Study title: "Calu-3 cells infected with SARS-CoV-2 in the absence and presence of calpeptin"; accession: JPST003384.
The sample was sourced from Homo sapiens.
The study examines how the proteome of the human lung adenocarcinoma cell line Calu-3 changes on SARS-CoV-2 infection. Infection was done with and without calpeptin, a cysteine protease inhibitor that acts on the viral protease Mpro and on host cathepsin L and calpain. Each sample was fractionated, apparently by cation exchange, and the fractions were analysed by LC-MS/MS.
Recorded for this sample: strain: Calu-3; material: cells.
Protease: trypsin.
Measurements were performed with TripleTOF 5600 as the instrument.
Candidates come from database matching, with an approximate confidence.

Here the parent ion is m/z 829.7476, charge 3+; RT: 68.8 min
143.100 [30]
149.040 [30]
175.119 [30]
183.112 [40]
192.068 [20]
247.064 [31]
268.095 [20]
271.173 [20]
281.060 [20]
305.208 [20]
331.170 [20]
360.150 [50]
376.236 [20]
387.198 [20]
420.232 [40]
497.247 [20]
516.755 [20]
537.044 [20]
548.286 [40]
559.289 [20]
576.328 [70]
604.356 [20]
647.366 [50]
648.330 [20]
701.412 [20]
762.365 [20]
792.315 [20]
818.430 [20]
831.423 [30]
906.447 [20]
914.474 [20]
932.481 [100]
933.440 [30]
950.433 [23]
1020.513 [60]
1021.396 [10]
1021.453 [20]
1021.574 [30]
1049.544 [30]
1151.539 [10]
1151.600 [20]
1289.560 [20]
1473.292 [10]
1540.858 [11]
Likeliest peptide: (+304.21)-DGVADSTVISSMPC(+45.99)LLMELR - good, 90%
Mods: an iTRAQ 8-plex tag on the N-terminus and methylthio (MMTS) blocking on C14
Chemical formula: C97[13C]7H179N26[15N]O34S4
Error: +0.6 ppm
Explained intensity: 31%
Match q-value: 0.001
Protein: Protein ARK2N (ARK2N, Q96B23)
Location: 44-63
Protein's organism: Homo sapiens
Neutral mass: 2486.221 Da
Residues the ladder does not order: G2-V3, D5-V8, I9-S11, P13-L16, M17-L19
Fragment annotation:
- 175.119: y1
- 548.286: y4
- 1020.513: y8
- 1151.539: y9
- 420.232: b1
- 576.328: b3
- 647.366: b4
- 1049.544: b8
- 271.173: y2-NH3
- 831.423: b6-H2O